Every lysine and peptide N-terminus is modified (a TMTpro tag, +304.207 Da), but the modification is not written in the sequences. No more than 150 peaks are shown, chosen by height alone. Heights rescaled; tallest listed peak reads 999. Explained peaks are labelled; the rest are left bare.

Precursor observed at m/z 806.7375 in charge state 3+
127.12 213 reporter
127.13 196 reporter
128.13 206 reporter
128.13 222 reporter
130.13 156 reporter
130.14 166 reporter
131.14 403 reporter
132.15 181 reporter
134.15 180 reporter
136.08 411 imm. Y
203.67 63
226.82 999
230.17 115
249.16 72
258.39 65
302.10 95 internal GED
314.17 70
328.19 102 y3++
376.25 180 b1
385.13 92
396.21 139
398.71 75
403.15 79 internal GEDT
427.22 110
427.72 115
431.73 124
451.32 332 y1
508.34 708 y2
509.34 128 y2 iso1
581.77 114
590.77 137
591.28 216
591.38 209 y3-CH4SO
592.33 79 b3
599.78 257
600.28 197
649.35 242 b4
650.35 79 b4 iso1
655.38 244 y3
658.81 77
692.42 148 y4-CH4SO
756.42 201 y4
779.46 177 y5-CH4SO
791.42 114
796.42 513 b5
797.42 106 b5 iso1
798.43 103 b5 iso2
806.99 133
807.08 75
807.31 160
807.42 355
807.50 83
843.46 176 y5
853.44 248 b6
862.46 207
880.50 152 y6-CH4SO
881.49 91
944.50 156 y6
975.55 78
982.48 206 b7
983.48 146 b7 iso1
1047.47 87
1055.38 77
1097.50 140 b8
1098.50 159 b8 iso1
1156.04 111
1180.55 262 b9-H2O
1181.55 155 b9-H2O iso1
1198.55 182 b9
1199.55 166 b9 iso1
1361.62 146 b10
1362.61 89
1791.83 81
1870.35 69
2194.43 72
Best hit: ASEGFGEDTYLTSTM(ox)GK
Conf.: very high, 99%
Mods: oxidation on M15 | Formula: C92[13C]14H166N20[15N]4O37S | Calculated monoisotopic mass: 2417.1918 Da | Error: -0.4 ppm | Backbone bonds with an ion: 15 of 16 | Neutral mass: 2417.191 Da

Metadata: Proteins were proteolysed with trypsin. Measured on Orbitrap Fusion Lumos.